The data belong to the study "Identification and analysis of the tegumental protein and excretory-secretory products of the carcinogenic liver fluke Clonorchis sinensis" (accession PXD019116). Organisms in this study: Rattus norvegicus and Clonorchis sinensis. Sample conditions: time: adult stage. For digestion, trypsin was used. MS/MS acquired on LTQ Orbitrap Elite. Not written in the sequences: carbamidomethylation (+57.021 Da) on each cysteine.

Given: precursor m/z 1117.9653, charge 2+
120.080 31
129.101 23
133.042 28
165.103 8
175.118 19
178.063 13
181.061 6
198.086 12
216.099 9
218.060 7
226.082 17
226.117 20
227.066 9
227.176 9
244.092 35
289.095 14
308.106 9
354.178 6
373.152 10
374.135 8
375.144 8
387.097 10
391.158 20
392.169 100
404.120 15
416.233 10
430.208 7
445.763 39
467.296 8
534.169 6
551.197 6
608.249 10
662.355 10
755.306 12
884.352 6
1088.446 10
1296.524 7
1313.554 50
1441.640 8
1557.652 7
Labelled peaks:
m/z 175.118: y1
m/z 392.169: y3
m/z 608.249: y5
m/z 755.306: y6
m/z 884.352: y7
m/z 1088.446: y9
m/z 1313.554: y11
m/z 1441.640: y12
m/z 244.092: b2
m/z 391.158: b3
m/z 551.197: b4
m/z 375.144: y3-NH3
m/z 1296.524: y11-NH3
m/z 226.082: b2-H2O
m/z 227.066: b2-NH3
m/z 373.152: b3-H2O
m/z 374.135: b3-NH3
m/z 534.169: b4-NH3
m/z 216.099: a2
m/z 218.060: internal-GC
m/z 226.117: internal-PQ
m/z 289.095: internal-CQ
m/z 308.106: internal-FC
m/z 404.120: internal-CQD
m/z 430.208: internal-PQGF
m/z 120.080: imm(F)
m/z 133.042: imm(C(cam))
Assignment: QDFCQDKPQGFEFTDGCR (almost certain)
Formula: C94H135N27O33S2 | Calculated mass: 2233.9157 Da | Precursor mass error: +0.2 ppm | Backbone bonds with an ion: 11 of 17 | Observed mass: 2233.916 Da